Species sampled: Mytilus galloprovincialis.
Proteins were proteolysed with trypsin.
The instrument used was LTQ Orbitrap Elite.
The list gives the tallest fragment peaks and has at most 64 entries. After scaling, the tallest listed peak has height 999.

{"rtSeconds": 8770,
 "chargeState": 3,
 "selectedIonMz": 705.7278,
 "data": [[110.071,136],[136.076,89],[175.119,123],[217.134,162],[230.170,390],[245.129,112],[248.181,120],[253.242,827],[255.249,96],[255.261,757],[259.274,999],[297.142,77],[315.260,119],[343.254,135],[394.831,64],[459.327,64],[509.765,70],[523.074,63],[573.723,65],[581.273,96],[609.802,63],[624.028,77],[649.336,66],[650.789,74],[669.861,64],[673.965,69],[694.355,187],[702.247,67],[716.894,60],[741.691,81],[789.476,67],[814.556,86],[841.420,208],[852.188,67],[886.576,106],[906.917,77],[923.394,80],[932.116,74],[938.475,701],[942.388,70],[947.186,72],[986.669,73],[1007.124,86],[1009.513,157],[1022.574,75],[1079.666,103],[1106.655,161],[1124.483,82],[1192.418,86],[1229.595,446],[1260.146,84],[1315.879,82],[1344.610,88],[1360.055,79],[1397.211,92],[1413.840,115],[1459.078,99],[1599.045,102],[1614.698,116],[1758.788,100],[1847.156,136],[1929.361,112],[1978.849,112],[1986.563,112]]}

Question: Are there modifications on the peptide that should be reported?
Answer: Yes. Reportable: a TMT 6/10/11-plex tag on the N-terminus and a TMT 6/10/11-plex tag on K2.

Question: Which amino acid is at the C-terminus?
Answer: Arginine, i.e. R.

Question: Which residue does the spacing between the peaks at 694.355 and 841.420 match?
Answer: The gap is 147.065, which matches phenylalanine (F), residue mass 147.068.

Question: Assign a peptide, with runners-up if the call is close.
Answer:
1) [TMT6plex]-LK[TMT6plex]ADGYAPFLSMTSR (prob. 0.99)

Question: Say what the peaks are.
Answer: {"938.475": "y8", "1229.595": "y11", "230.170": "intact tag", "841.420": "y7", "694.355": "y6", "1106.655": "b6", "1009.513": "y9", "343.254": "b1", "175.119": "y1", "315.260": "a1", "886.576": "b4", "581.273": "y5", "136.076": "imm. Y", "1344.610": "y12"}

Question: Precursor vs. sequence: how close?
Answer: Taking 705.7273 as the calculated m/z, the error equals +0.7 ppm.

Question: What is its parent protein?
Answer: Sperm-tail PG-rich repeat-containing protein 2 (MGAL_10B022524, A0A8B6CR00), residues 127 to 141.